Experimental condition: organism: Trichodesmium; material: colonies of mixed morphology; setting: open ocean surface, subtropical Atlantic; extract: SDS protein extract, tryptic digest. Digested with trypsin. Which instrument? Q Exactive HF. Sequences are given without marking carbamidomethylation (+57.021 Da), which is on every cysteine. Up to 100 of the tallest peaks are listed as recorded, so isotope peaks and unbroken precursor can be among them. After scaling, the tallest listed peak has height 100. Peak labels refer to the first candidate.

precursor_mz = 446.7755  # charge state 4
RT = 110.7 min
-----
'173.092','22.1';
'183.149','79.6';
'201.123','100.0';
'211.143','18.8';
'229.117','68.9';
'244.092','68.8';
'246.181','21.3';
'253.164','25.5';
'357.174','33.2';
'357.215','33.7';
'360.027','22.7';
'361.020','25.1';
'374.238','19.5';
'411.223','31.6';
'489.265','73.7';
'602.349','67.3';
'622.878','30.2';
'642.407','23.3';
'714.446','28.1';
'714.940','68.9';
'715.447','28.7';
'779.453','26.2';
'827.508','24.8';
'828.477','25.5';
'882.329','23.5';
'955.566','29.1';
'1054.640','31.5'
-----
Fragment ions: 246.18 (y2), 374.24 (y3), 489.27 (y4), 602.35 (y5), 714.45 (y12^2), 357.22 (b3), 1054.64 (b9), 211.14 (b2-17), 411.22 (b4-17), 357.17 (int. LDQ)
Peptide candidates:
  KVEAIIRPFKLDQVK: 0.90
Mods: none
Formula: C83H142N22O21
Backbone bonds with an ion: 6 of 14
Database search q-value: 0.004